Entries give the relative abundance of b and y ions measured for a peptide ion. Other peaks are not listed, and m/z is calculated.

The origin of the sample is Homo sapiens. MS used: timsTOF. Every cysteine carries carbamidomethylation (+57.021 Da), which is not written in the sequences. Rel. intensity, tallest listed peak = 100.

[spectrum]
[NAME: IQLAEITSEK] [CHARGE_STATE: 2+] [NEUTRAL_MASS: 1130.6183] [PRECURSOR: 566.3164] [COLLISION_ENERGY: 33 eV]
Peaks
1) 706.362,100 = y6+
2) 464.235,90 = y4+
3) 777.399,85 = y7+
4) 1018.542,62 = y9+
5) 577.319,61 = y5+
6) 890.483,61 = y8+
7) 426.271,56 = b4+
8) 363.187,22 = y3+
9) 355.234,21 = b3+

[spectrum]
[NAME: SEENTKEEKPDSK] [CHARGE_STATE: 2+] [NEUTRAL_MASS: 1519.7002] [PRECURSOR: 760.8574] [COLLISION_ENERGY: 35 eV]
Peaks
1) 561.215,100 = b5+
2) 832.405,97 = y7+
3) 446.225,95 = y4+
4) 689.310,94 = b6+
5) 818.353,93 = b7+
6) 349.172,85 = y3+
7) 574.320,66 = y5+
8) 460.167,57 = b4+
9) 1287.570,44 = b11+
10) 947.395,43 = b8+

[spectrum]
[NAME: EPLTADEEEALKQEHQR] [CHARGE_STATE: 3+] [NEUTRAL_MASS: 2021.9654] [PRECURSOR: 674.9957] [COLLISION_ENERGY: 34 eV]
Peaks
1) 791.876,100 = y13++
2) 756.358,88 = y12++
3) 569.279,84 = y4+
4) 1009.554,75 = y8+
5) 697.338,72 = y5+
6) 505.281,58 = y8++
7) 756.341,58 = b7+
8) 698.844,55 = y11++
9) 842.400,54 = y14++
10) 727.854,50 = b13++
11) 792.375,40 = b14++
12) 303.178,36 = y2+
13) 938.517,31 = y7+
14) 1138.596,28 = y9+
15) 898.942,17 = y15++
16) 440.236,12 = y3+
17) 825.433,5 = y6+

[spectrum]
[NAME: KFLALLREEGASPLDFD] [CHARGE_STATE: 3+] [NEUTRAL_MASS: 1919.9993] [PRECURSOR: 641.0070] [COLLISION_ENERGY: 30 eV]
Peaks
1) 820.954,100 = b15++
2) 614.856,74 = b11++
3) 658.372,61 = b12++
4) 281.113,49 = y2+
5) 606.277,42 = y5+
6) 686.460,33 = b6+
7) 396.140,31 = y3+
8) 1100.646,31 = b9+
9) 573.376,22 = b5+
10) 1228.705,20 = b11+

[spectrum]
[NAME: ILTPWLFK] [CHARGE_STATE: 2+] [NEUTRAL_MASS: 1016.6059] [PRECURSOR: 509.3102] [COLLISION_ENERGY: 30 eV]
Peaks
1) 791.445,100 = y6+
2) 690.397,88 = y5+
3) 593.345,69 = y4+
4) 227.175,65 = b2+
5) 611.355,62 = b5+
6) 294.181,62 = y2+
7) 904.529,58 = y7+
8) 328.223,37 = b3+
9) 407.265,8 = y3+

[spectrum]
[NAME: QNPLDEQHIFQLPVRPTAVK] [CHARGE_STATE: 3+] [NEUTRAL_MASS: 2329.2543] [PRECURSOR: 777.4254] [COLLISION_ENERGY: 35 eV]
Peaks
1) 939.515,100 = y16++
2) 1044.584,80 = y18++
3) 243.109,69 = b2+
4) 340.162,56 = b3+
5) 675.826,54 = b11++
6) 628.380,53 = y11++
7) 490.816,48 = y9++
8) 568.273,43 = b5+
9) 882.002,39 = y15++
10) 611.796,38 = b10++
11) 453.246,37 = b4+
12) 1505.895,27 = y13+
13) 980.625,25 = y9+
14) 996.057,25 = y17++
15) 867.541,16 = y8+
16) 770.488,7 = y7+

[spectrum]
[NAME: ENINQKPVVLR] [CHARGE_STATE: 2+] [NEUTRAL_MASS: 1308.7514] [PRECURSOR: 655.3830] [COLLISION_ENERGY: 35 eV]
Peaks
1) 711.488,100 = y6+
2) 357.177,77 = b3+
3) 288.203,60 = y2+
4) 599.278,56 = b5+
5) 583.393,52 = y5+
6) 953.589,34 = y8+
7) 387.271,31 = y3+

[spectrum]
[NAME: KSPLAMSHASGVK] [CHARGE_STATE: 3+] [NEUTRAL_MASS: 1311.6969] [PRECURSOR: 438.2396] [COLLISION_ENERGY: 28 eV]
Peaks
1) 390.235,100 = y4+
2) 549.292,97 = y11++
3) 592.808,74 = y12++
4) 462.242,64 = b9++
5) 408.705,64 = y8++
6) 299.669,60 = y6++
7) 816.403,58 = y8+
8) 534.269,56 = b11++
9) 685.363,51 = y7+
10) 852.440,44 = b8+
11) 1000.524,44 = y10+
12) 598.331,43 = y6+
13) 461.272,35 = y5+
14) 887.440,15 = y9+

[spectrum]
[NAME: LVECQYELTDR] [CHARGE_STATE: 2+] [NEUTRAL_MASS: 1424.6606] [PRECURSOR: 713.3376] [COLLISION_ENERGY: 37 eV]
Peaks
1) 633.320,100 = y5+
2) 796.384,73 = y6+
3) 391.194,71 = y3+
4) 504.278,71 = y4+
5) 213.160,67 = b2+
6) 1084.473,52 = y8+
7) 342.202,49 = b3+
8) 924.442,42 = y7+
9) 1213.515,38 = y9+
10) 630.292,27 = b5+
11) 1312.584,13 = y10+

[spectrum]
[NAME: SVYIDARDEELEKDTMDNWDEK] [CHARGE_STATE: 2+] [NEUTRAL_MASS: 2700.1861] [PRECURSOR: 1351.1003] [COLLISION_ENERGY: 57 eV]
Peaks
1) 805.420,100 = b7+
2) 577.262,79 = y4+
3) 1049.490,76 = b9+
4) 920.447,75 = b8+
5) 806.332,37 = y6+
6) 691.305,36 = y5+
7) 1038.420,29 = y8+
8) 1281.542,10 = y10+

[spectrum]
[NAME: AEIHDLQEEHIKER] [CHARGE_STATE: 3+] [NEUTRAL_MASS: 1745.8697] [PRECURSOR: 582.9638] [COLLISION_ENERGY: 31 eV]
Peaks
1) 432.257,100 = y3+
2) 406.225,84 = y6++
3) 717.360,65 = y11++
4) 648.831,58 = y10++
5) 940.485,50 = y7+
6) 534.775,49 = y8++
7) 1065.485,42 = b9+
8) 1181.627,40 = y9+
9) 591.317,32 = y9++
10) 545.341,31 = y4+
11) 451.230,28 = b4+
12) 679.341,28 = b6+
13) 936.442,16 = b8+
14) 566.257,14 = b5+